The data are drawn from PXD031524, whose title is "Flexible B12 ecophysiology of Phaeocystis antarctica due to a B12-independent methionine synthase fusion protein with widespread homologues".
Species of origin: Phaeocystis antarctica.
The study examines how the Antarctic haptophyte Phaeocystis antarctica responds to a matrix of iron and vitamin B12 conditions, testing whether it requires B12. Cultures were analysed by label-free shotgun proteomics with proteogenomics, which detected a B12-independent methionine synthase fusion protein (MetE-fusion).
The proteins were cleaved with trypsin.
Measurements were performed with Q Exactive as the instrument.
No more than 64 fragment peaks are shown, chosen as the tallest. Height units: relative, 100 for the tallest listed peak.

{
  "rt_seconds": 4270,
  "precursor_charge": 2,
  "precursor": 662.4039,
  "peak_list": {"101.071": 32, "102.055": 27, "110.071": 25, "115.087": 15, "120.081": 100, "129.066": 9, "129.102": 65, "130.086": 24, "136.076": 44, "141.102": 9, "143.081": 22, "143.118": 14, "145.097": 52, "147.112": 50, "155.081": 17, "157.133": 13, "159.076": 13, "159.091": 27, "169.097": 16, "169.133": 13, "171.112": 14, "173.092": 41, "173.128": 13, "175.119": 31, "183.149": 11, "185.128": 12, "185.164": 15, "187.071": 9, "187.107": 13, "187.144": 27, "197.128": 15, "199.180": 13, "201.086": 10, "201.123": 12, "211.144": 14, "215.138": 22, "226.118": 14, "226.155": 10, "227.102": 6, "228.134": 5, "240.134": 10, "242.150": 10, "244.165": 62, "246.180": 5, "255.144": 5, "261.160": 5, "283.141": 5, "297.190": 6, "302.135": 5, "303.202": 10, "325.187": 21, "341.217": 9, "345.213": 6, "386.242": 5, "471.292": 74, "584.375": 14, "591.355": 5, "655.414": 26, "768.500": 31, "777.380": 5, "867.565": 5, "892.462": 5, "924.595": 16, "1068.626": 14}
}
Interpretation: AALGSGVLALPAGVK (99%)
Molecular formula: C60H106N16O17
Intensity explained: 32%
Cleavages seen: 9 of 14
Species: Phaeocystis antarctica
Residues the ladder does not order: L3-G6, P11-A12
Ion assignments:
* 471.292 = y5+
* 129.102 = y1-H2O+
* 147.112 = y1+
* 768.500 = y8+
* 655.414 = y7+
* 130.086 = y1-NH3+
* 143.081 = b2+
* 325.187 = int(PAGV)
* 115.087 = a2+
* 584.375 = y6+
* 226.118 = int(PAG)
* 303.202 = y3+
* 242.150 = int(ALG)
* 341.217 = int(GVLA)
* 867.565 = y9+
* 246.180 = y2+
* 228.134 = int(AGV)